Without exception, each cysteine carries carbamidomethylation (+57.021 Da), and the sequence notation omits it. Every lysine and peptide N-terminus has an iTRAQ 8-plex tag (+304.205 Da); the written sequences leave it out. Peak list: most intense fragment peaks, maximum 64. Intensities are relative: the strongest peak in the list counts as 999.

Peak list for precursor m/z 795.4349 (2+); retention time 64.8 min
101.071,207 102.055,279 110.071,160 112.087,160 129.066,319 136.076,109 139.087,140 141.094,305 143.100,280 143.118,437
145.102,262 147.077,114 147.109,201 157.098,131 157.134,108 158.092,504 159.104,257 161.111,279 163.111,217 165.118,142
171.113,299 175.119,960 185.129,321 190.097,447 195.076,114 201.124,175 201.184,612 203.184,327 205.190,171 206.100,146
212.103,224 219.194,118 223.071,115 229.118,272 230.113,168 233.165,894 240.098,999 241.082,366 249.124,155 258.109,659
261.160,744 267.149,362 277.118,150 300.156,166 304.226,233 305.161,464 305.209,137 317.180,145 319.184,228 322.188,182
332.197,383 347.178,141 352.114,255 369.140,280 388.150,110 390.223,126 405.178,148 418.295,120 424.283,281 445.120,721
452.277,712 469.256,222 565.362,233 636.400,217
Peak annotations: y1+ (175.119), b1+ (452.277), y1-NH3+ (158.092), y2-NH3+ (305.161), a1+ (424.283), E immonium (102.055), b2+ (565.362), y3+ (469.256), b3+ (636.400), Q immonium (101.071), y2+ (322.188), R-NH3 immonium (112.087), tag ion (305.209)
Best hit: FIAVEQEFFR
Posterior probability: 99%
Theoretical neutral mass: 1588.8556 Da
Mass error: -0.2 ppm
Share of listed intensity explained: 24%
Bond coverage: 6 of 9
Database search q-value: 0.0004

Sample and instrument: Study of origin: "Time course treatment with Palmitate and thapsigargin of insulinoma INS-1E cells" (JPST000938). The origin of the sample is Rattus rattus. Experimental condition: material: INS-1E insulinoma cells; strain: INS-1E. The digest was prepared with trypsin. Spectra were recorded on LTQ Orbitrap Velos using HCD fragmentation.